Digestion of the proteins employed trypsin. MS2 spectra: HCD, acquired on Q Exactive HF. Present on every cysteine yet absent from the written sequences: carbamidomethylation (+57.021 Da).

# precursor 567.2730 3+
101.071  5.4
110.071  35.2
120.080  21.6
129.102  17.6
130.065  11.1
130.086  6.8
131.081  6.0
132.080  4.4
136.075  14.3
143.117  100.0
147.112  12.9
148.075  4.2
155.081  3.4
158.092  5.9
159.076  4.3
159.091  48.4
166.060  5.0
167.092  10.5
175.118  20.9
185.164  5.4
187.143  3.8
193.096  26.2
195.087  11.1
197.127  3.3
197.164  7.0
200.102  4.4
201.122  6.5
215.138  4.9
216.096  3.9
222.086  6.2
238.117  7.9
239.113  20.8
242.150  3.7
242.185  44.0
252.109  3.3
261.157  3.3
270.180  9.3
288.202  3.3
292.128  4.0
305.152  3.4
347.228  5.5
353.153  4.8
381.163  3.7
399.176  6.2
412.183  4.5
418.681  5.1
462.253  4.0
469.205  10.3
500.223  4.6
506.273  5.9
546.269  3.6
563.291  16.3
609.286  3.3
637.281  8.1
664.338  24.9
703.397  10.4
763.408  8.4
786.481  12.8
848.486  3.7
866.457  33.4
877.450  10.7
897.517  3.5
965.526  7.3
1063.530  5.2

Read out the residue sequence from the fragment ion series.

From precursor m/z 567.2730 and charge 3+, the neutral mass comes to 1698.797 Da.

y ladder as read from the C-terminus, with water plus a proton (19.018) as the base:
y1 175.118: +156.100 = R
y? 506.273: +331.155 = a gap (residues unknown)
y? 563.291: +57.018 = G
y? 664.338: +101.047 = T
y? 763.408: +99.070 = V
y? 877.450: +114.042 = N
y? 1063.530: +186.080 = W
Whole peptide (MH+) minus the last y ion: 636.27 = a gap (residues unknown)

b ladder from the N-terminus, baseline proton = 1.007:
b2 239.113: +238.106 = maybe H + T; order not shown
b3 353.153: +114.040 = N
b4 500.223: +147.070 = F
b5 637.281: +137.058 = H

The steps fix [238.106]NFHWNVTG[331.155]R, where a mass stands for residues that they leave open.

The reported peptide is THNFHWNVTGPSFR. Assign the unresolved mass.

238.106 = TH (calculated 238.107)
331.155 = PSF (calculated 331.153)
Its calculated mass is 1698.802 Da, and the precursor gives 1698.797.

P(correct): 0.99
Explained peaks:
110.071: imm. H
120.080: imm. F
158.092: y1-17
159.091: imm. W
175.118: y1
239.113: b2
353.153: b3
399.176: HNF internal
412.183: b6^2+
469.205: b7^2+
500.223: b4
506.273: y4
546.269: y5-17
563.291: y5
609.286: a5
637.281: b5
664.338: y6
763.408: y7
877.450: y8
1063.530: y9